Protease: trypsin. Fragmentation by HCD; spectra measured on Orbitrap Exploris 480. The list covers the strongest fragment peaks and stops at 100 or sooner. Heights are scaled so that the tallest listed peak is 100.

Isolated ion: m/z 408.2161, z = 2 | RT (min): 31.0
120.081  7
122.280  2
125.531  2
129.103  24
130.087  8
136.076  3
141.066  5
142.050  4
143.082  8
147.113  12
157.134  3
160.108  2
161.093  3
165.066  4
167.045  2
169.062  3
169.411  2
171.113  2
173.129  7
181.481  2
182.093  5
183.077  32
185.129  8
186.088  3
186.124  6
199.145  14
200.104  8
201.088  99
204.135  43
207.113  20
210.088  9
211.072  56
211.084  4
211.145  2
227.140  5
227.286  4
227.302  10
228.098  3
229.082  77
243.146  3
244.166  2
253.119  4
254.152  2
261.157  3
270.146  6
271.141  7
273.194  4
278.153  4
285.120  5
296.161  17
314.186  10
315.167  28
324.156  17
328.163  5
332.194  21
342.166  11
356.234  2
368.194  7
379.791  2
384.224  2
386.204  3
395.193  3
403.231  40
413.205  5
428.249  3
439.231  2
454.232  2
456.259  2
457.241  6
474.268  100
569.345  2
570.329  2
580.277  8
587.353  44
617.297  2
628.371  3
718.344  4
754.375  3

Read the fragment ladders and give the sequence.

The precursor is at m/z 408.2161, its charge is 2+, and its neutral mass is 814.418 Da.

y ladder as read from the C-terminus, with water plus a proton (19.018) as the base:
y1 147.113: +128.095 = K
y2 204.135: +57.022 = G
y3 332.194: +128.059 = Q
y4 403.231: +71.037 = A
y5 474.268: +71.037 = A
y6 587.353: +113.085 = L/I
End of the y ladder to MH+: 228.07 = a mass that would fit N + N

b ladder from the N-terminus, baseline proton = 1.007:
b1 142.050: +141.043 = D with the terminal +26.02
b2 229.082: +87.032 = S
b3 342.166: +113.084 = L/I
b4 413.205: +71.039 = A

Spectrum assigned to [+26.0157]-DSLAAQGK (calc. 814.418 Da). These steps cannot tell L from I.

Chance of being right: 0.85
Interpreted peaks: 129.10 -> y1-H2O | 130.09 -> y1-NH3 | 142.05 -> b1 | 143.08 -> internal AA | 147.11 -> y1 | 157.13 -> internal LA-CO | 185.13 -> internal LA | 186.09 -> internal QG | 186.12 -> y2-H2O | 200.10 -> internal AQ | 201.09 -> a2 | 204.14 -> y2 | 211.07 -> b2-H2O | 229.08 -> b2 | 271.14 -> internal AAQ | 315.17 -> y3-NH3 | 324.16 -> b3-H2O | 328.16 -> internal AAQG | 332.19 -> y3 | 342.17 -> b3 | 384.22 -> internal LAAQ | 386.20 -> y4-NH3 | 395.19 -> b4-H2O | 403.23 -> y4 | 413.21 -> b4 | 457.24 -> y5-NH3 | 474.27 -> y5 | 570.33 -> y6-NH3 | 587.35 -> y6